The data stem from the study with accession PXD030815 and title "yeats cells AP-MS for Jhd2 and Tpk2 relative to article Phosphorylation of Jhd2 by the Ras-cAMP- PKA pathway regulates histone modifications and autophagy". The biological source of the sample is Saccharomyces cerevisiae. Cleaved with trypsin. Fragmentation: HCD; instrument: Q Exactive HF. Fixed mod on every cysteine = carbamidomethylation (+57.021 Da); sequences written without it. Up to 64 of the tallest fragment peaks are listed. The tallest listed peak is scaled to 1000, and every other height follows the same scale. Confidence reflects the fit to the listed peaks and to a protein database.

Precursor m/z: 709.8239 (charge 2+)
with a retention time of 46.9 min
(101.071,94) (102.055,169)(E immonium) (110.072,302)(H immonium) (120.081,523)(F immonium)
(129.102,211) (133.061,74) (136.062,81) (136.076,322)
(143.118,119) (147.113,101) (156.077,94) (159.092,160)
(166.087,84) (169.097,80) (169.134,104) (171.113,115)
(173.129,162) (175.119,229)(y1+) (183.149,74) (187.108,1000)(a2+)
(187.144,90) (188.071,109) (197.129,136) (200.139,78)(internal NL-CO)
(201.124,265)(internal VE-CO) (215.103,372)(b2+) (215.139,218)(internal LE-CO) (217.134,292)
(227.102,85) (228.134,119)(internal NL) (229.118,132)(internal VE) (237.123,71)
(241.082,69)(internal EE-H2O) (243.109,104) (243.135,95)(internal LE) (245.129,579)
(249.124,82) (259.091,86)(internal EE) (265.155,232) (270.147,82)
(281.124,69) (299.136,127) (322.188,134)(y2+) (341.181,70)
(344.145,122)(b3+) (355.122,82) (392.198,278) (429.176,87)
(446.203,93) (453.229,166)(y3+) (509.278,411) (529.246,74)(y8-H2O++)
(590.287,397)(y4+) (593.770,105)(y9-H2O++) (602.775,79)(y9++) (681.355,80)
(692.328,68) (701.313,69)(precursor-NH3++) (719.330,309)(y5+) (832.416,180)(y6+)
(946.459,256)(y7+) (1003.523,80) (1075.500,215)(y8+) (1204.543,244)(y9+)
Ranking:
#1 DVEENLEHMFR (99%)
Intensity explained: 54%; Bond coverage: 9 of 10; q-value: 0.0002; Protein: Cytoplasmic 60S subunit biogenesis factor REI1 (REI1, P38344); Position in protein: 175-185; Protein's organism: Saccharomyces cerevisiae; Precursor neutral mass: 1417.633 Da